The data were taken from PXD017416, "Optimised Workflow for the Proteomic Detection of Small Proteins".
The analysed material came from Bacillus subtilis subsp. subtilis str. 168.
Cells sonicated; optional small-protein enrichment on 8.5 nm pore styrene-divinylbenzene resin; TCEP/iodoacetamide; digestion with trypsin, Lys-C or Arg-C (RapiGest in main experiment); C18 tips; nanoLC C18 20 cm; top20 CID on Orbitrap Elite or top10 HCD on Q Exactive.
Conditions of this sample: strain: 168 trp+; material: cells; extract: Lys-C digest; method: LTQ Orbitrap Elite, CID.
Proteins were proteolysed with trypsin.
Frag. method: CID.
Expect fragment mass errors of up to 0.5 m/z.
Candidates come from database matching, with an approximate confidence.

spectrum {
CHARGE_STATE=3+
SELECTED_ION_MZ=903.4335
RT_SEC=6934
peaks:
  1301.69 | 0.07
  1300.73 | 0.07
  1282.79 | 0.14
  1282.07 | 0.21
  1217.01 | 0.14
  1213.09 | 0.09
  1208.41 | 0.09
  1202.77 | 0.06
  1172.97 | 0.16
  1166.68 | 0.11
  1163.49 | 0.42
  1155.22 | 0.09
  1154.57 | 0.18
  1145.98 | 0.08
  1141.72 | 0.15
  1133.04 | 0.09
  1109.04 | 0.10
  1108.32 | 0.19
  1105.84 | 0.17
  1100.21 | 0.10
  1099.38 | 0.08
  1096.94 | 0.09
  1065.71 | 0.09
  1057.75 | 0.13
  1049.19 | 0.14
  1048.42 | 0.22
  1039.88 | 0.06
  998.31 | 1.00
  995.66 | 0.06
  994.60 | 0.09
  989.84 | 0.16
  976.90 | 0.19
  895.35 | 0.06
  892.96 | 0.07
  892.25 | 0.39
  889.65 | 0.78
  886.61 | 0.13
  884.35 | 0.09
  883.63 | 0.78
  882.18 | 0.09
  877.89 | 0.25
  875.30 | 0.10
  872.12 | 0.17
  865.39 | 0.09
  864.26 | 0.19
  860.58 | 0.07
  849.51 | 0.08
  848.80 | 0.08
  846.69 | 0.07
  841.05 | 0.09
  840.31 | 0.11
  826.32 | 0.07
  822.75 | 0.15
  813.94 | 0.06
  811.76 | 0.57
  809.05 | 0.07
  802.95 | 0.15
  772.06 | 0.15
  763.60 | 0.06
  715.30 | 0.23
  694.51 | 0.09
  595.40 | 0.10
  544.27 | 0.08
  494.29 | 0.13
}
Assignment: HYGGEPANFLDVGGGATAEK(+43.01)VTEAFK
Estimated probability: 90%
Calculated mass: 2707.2878 Da
Error: -3.4 ppm
Explained intensity: 28%
Cleavages seen: 13 of 25
Organism: Bacillus subtilis
Ion assignments: y16^2 = 811.76, b23-H2O^2 = 1163.49, b25^2 = 1282.07, b22^2 = 1108.32, b23^2 = 1172.97, b16^2 = 772.06, b17^2 = 822.75, b21^2 = 1057.75, y4 = 494.29, y10 = 1166.68, y5 = 595.40, b24^2 = 1208.41, y8 = 994.60, y6 = 694.51, y9 = 1065.71, b5 = 544.27, b12 = 1300.73, b12 M+1 = 1301.69, b8 = 826.32, y8 M+1 = 995.66